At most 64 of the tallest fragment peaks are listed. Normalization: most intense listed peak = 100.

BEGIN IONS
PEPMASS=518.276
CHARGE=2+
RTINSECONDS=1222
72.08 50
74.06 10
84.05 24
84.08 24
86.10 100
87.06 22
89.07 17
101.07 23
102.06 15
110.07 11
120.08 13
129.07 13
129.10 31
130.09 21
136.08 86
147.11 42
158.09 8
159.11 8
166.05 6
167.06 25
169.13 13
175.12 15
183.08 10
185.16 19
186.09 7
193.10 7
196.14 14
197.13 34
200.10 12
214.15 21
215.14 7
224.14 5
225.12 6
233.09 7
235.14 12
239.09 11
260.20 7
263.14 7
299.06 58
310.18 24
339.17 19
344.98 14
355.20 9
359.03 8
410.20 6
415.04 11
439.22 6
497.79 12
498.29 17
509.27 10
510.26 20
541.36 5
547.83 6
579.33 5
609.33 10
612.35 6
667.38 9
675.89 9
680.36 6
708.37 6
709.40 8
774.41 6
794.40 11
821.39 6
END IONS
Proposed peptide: QINAVAEYK
Confidence: 0.99
Modifications: none | Intensity explained: 57% | Backbone bonds with an ion: 7 of 8 | Neutral mass: 1034.537 Da | Specificity: one end was not made by the enzyme
Peak identities: 147.11 -> y1 | 310.18 -> y2 | 439.22 -> y3 | 510.26 -> y4 | 609.33 -> y5 | 680.36 -> y6 | 794.40 -> y7 | 129.10 -> y1-H2O | 130.09 -> y1-NH3 | 224.14 -> b2-H2O | 225.12 -> b2-NH3 | 339.17 -> b3-NH3 | 410.20 -> b4-NH3 | 579.33 -> b6-H2O | 708.37 -> b7-H2O | 101.07 -> a1 | 214.15 -> a2 | 509.27 -> parent-H2O^2 | 158.09 -> internal NA-CO | 186.09 -> internal NA | 72.08 -> imm. V | 84.05 -> imm. E-H2O | 84.08 -> imm. K-NH3 | 86.10 -> imm. L/I | 87.06 -> imm. N | 102.06 -> imm. E | 136.08 -> imm. Y

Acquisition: The protein sample was treated with trypsin for digestion. Precursors were fragmented using HCD.